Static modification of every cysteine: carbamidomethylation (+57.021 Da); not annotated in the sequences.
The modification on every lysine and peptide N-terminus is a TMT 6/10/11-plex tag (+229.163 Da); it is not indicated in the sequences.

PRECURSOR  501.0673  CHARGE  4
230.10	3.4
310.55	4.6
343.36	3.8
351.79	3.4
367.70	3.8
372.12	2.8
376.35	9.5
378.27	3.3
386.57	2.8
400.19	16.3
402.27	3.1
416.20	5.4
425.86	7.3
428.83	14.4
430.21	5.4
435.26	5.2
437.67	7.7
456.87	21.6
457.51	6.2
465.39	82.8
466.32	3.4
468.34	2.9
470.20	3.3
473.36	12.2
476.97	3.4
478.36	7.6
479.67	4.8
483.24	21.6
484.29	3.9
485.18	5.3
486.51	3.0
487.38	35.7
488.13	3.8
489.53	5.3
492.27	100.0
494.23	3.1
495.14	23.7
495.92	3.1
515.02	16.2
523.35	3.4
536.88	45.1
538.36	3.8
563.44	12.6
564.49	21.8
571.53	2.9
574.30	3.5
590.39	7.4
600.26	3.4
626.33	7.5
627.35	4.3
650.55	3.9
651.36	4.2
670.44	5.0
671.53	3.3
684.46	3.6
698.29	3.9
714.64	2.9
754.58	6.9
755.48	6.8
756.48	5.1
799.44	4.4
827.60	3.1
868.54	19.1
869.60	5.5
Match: NMVQTAVVPVKK 99%
Molecular formula: C82[13C]12H164N19[15N]3O22S | Monoisotopic mass: 2000.2425 Da | Precursor error: -1.2 ppm | Matched intensity: 34% | Cleavages seen: 5 of 11 | Species: Homo sapiens | Measured neutral mass: 2000.240 Da
Identified fragments: 376.35 y1 | 465.39 y4^2 | 515.02 y5^2 | 564.49 y6^2 | 574.30 b3 | 487.38 b7^2 | 536.88 b8^2 | 428.83 b6-H2O^2

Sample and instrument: Origin (species): Homo sapiens. Recorded for this sample: fraction: 2. The peptides result from digestion with trypsin. MS instrument: Orbitrap Fusion Lumos | fragmentation: CID. Low-resolution MS/MS; allow 0.5 m/z on fragment masses.